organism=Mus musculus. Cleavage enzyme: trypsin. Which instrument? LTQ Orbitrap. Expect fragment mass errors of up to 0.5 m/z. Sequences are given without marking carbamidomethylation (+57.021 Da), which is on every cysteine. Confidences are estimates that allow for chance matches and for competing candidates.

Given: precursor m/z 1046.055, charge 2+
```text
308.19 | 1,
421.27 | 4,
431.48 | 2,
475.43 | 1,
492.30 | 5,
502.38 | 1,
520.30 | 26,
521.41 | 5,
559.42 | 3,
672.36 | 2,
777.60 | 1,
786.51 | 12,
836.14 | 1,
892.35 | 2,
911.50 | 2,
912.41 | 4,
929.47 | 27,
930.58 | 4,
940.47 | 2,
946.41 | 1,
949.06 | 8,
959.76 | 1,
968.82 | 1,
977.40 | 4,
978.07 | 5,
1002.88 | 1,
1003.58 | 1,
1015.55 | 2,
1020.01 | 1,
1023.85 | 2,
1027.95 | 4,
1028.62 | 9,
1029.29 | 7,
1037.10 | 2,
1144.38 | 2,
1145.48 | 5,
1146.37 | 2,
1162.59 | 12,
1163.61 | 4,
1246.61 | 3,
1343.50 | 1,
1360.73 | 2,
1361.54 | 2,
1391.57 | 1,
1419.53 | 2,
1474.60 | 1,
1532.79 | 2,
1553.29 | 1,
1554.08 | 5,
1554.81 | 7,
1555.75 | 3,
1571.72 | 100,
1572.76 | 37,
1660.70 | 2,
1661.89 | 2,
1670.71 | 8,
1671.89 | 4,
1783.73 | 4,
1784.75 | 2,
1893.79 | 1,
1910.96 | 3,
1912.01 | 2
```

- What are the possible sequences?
  #1 HGLLVPNNTTDQELQHIR[Label:13C(6)] (prob. 99%)

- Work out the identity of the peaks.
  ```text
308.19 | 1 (?),
421.27 | 4 (b4),
431.48 | 2 (?),
475.43 | 1 (?),
492.30 | 5 (a5),
502.38 | 1 (?),
520.30 | 26 (b5),
521.41 | 5 (b5 M+1),
559.42 | 3 (y4),
672.36 | 2 (y5),
777.60 | 1 (?),
786.51 | 12 (y13^2),
836.14 | 1 (?),
892.35 | 2 (y15^2),
911.50 | 2 (?),
912.41 | 4 (y7-17),
929.47 | 27 (y7),
930.58 | 4 (y7 M+1),
940.47 | 2 (?),
946.41 | 1 (?),
949.06 | 8 (y16^2),
959.76 | 1 (?),
968.82 | 1 (?),
977.40 | 4 (y17^2),
978.07 | 5 (?),
1002.88 | 1 (?),
1003.58 | 1 (?),
1015.55 | 2 (?),
1020.01 | 1 (?),
1023.85 | 2 (?),
1027.95 | 4 (?),
1028.62 | 9 (?),
1029.29 | 7 (?),
1037.10 | 2 (?),
1144.38 | 2 (b11-18),
1145.48 | 5 (?),
1146.37 | 2 (?),
1162.59 | 12 (b11),
1163.61 | 4 (b11 M+1),
1246.61 | 3 (y10),
1343.50 | 1 (?),
1360.73 | 2 (?),
1361.54 | 2 (?),
1391.57 | 1 (?),
1419.53 | 2 (?),
1474.60 | 1 (?),
1532.79 | 2 (b14),
1553.29 | 1 (?),
1554.08 | 5 (?),
1554.81 | 7 (y13-17),
1555.75 | 3 (y13-17 M+1),
1571.72 | 100 (y13),
1572.76 | 37 (y13 M+1),
1660.70 | 2 (?),
1661.89 | 2 (?),
1670.71 | 8 (y14),
1671.89 | 4 (y14 M+1),
1783.73 | 4 (y15),
1784.75 | 2 (y15 M+1),
1893.79 | 1 (?),
1910.96 | 3 (b17),
1912.01 | 2 (b17 M+1)
```